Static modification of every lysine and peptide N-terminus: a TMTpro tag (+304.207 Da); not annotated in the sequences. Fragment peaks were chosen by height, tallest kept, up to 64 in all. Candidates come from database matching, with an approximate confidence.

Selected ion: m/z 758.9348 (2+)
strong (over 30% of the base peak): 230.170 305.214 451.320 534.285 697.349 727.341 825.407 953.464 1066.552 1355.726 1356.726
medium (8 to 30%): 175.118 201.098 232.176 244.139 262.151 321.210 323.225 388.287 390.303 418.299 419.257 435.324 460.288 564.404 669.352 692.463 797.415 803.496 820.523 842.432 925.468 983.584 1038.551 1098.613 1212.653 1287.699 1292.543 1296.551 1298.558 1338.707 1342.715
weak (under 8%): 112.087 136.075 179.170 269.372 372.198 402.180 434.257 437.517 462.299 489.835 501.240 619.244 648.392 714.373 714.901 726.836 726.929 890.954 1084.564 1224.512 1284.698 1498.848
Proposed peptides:
- NDYQQLK - near certain, 99%
PTMs: only the fixed ones; Calculated monoisotopic mass: 1515.8542 Da; Explained intensity: 49%; Bond coverage: 6 of 6; Organism: Mus musculus; Observed mass: 1515.855 Da; Residues whose order the peaks leave open: none
Fragment matches:
- 136.075: imm. Y
- 305.214: intact tag
- 419.257: b1
- 451.320: y1
- 534.285: b2
- 564.404: y2
- 669.352: a3
- 692.463: y3
- 697.349: b3
- 797.415: a4
- 803.496: y4-NH3
- 820.523: y4
- 825.407: b4
- 925.468: a5
- 953.464: b5
- 983.584: y5
- 1038.551: a6
- 1066.552: b6
- 1098.613: y6

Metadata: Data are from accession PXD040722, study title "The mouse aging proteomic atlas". Organism of origin: Mus musculus. Conditions of this sample: strain: C57BL/6J; genotype: wild type; mixed in run: ages 6, 15, 24 and 30 months. The proteins underwent trypsin digestion. Note that the instrument was Orbitrap Fusion Lumos.